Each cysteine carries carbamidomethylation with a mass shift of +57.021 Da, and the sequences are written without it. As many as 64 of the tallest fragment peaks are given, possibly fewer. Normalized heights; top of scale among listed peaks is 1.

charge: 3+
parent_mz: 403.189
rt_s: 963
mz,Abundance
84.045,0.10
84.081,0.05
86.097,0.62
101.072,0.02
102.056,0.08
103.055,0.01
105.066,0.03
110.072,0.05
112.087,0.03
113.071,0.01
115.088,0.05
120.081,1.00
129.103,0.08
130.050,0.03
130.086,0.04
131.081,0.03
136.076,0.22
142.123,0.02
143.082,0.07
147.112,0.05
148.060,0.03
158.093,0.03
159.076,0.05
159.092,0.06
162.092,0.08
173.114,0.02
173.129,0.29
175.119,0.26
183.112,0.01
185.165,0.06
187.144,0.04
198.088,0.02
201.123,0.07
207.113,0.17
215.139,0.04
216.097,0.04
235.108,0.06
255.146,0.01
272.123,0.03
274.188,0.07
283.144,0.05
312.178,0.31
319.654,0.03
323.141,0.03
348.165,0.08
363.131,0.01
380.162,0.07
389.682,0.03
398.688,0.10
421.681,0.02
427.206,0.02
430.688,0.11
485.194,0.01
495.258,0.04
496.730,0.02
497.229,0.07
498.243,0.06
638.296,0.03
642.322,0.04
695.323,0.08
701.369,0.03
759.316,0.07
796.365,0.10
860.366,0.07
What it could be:
#1 FSITGGM[+15.9949]ADHR	99%
Formula: C50H78N16O17S | Monoisotopic mass: 1206.5452 Da | Matched intensity: 72%
Fragment ions: {"y1+": 175.119, "y2+": 312.178, "y3+": 427.206, "y4+": 498.243, "y5++": 323.141, "y7+": 759.316, "y7++": 380.162, "y8+": 860.366, "y8++": 430.688, "b2+": 235.108, "y1-NH3+": 158.093, "y6-CH4SO+": 638.296, "y7-CH4SO+": 695.323, "y7-CH4SO++": 348.165, "y8-CH4SO+": 796.365, "y8-CH4SO++": 398.688, "y8-H2O++": 421.681, "a2+": 207.113, "TG-CO internal": 131.081, "TG internal": 159.076, "SI-CO internal": 173.129, "SI-H2O internal": 183.112, "IT-CO internal": 187.144, "TGG-H2O internal": 198.088, "SI internal": 201.123, "IT internal": 215.139, "TGG internal": 216.097, "TGGM[+15.9949] internal": 363.131, "immonium L/I": 86.097, "immonium H": 110.072, "immonium R-NH3": 112.087, "immonium F": 120.081}

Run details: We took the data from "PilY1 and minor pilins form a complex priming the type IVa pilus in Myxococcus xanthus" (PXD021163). Sample from Myxococcus xanthus DK 1622. Experimental condition: strain: DK1622 derivative. The proteins had been digested by trypsin. These spectra were measured on Q Exactive.